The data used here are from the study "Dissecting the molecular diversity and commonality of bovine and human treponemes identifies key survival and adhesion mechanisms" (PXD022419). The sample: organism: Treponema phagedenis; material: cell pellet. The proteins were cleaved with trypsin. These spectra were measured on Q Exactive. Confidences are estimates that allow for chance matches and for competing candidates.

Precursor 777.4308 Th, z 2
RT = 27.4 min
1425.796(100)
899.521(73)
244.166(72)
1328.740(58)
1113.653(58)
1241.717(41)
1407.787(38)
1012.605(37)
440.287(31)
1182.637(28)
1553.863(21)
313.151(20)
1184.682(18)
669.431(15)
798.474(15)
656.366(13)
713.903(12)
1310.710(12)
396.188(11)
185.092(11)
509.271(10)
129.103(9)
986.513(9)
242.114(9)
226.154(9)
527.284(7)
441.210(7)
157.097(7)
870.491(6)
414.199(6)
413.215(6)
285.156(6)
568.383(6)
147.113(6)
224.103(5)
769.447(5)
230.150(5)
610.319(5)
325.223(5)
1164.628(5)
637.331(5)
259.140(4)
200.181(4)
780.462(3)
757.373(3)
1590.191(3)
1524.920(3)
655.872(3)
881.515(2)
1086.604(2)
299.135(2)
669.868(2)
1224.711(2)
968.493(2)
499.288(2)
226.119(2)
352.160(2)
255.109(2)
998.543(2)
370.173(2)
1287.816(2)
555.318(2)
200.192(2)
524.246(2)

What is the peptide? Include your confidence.
1) GAPSGATLTETKPVPK, 0.99

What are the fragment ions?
{"1425.796": "y14", "899.521": "y8", "244.166": "y2", "1328.740": "y13", "1113.653": "y10", "1241.717": "y12", "1407.787": "y14-H2O", "1012.605": "y9", "440.287": "y4", "1553.863": "prec", "313.151": "b4", "1184.682": "y11", "669.431": "y6", "798.474": "y7", "656.366": "y13-NH3 2+", "185.092": "int(PS)", "129.103": "y1-H2O", "242.114": "int(PSG)", "226.154": "y2-H2O", "527.284": "int(PSGATL)", "441.210": "b6", "157.097": "int(PS-CO)", "414.199": "int(PSGAT)", "413.215": "a6", "285.156": "a4", "568.383": "y5", "147.113": "y1", "224.103": "int(PSG-H2O)", "230.150": "int(TK)", "325.223": "y3-H2O", "637.331": "b8-H2O", "780.462": "y7-H2O", "655.872": "y13-H2O 2+", "881.515": "y8-H2O", "226.119": "b3", "352.160": "b5-H2O", "370.173": "b5", "524.246": "b7-H2O"}

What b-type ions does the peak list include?
b3, b4, b5 and b6.

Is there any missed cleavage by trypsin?
The peptide contains none.